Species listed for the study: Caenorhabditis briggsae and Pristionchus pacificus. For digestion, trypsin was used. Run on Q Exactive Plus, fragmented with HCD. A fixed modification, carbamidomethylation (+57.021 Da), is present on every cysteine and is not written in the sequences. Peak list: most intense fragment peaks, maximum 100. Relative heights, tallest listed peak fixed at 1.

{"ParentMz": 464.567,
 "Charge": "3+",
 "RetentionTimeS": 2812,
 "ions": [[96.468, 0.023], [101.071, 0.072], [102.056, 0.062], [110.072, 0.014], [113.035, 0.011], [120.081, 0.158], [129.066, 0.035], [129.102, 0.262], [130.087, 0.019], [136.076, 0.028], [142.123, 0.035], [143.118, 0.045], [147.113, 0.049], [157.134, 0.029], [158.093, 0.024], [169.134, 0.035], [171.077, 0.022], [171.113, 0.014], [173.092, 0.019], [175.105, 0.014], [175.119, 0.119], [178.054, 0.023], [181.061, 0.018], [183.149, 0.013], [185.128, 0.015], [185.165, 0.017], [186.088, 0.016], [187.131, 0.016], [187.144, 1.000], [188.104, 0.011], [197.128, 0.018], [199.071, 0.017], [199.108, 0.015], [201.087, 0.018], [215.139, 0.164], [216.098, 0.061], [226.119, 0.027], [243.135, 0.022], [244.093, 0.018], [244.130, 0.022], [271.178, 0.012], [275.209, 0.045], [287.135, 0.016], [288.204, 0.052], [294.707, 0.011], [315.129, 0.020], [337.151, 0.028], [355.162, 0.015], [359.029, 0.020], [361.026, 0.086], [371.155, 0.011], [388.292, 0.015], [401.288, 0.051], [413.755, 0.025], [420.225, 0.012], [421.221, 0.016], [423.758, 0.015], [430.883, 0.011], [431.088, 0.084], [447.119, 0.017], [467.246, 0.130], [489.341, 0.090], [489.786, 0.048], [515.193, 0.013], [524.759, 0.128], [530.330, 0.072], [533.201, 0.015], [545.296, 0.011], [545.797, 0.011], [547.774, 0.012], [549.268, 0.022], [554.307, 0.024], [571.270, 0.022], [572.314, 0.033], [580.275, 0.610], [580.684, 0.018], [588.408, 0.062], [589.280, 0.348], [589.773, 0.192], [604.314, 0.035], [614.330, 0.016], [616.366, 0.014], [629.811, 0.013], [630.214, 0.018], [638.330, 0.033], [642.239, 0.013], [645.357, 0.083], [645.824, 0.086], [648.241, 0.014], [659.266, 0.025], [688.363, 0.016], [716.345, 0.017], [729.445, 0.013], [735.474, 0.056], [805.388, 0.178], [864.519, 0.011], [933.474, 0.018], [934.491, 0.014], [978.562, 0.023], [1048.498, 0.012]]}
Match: TIEDKCDEILR
Probability correct: 99%
Alternatives: nothing close
Modifications: only the fixed ones | Elemental formula: C57H98N16O22S | Intensity explained: 56% | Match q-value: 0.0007 | Organism: Pristionchus pacificus
Annotated peaks: 102.056: E immonium, 158.093: y1-NH3, 175.119: y1, 187.144: a2, 197.128: b2-H2O, 215.139: b2, 243.135: int IE, 244.130: int DK, 271.178: y2-NH3, 288.204: y2, 401.288: y3, 430.883: y10+++, 467.246: y7++, 524.759: y8++, 530.330: y4, 533.201: int EDKC, 580.275: y9-H2O++, 589.280: y9++, 645.357: y5, 645.824: y10++, 805.388: y6
Another precursor seems to contribute: TNAENEFVTIKK [z=3] - 147.113: y1, 216.098: b2, 275.209: y2, 287.135: b3, 388.292: y3, 489.341: y4, 588.408: y5, 659.266: b6, 735.474: y6, 864.519: y7, 978.562: y8